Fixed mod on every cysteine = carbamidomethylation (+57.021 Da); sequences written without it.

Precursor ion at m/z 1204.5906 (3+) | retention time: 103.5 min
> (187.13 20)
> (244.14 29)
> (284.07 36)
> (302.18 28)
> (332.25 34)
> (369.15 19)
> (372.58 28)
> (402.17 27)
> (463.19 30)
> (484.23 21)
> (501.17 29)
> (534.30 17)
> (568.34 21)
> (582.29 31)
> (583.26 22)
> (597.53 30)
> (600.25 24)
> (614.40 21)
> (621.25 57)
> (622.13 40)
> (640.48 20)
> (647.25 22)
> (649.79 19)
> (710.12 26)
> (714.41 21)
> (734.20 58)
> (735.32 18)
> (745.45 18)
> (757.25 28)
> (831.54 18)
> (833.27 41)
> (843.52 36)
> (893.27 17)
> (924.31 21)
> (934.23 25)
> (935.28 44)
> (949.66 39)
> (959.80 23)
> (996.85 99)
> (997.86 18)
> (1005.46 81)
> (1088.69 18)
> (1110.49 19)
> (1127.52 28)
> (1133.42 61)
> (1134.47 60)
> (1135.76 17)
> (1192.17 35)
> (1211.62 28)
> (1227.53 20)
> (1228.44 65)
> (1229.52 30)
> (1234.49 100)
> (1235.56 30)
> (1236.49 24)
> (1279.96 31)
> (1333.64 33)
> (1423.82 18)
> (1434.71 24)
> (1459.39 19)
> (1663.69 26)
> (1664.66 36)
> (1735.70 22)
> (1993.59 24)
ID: QCIVVNEN[Deamidated]GLTSLEGVYAGGDTVTGAATVISAMGAGK
Est. probability: 0.30
Peak labels:
y(2)-NH3 187.13
y(4) 332.25
b(3) 402.17
y(5) 463.19
b(4)-NH3 484.23
b(4) 501.17
y(6) 534.30
b(5)-H2O 582.29
b(5) 600.25
y(7) 621.25
b(6) 714.41
y(8) 734.20
y(8) isotope 735.32
y(9) 833.27
b(7) 843.52
y(10) 934.23
y(21)++ 949.66
y(11) 1005.46
b(10)-H2O 1110.49
y(13) 1133.42
y(26)++ 1192.17
b(11)-H2O 1211.62
y(14) 1234.49
y(14) isotope 1235.56
y(15) 1333.64
y(16) 1434.71
y(19) 1663.69

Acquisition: The sample material stems from Filifactor alocis. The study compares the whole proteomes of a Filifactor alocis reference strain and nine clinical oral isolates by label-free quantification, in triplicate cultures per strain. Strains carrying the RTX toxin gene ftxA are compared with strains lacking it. Sample details: material: cells; medium: fastidious anaerobe agar; time: 3 days; extract: tryptic digest (PreOmics iST). enzyme=trypsin. The measurements used Orbitrap Fusion as the mass spectrometer and HCD for fragmentation. The fragment scans are low resolution (about ±0.5 m/z).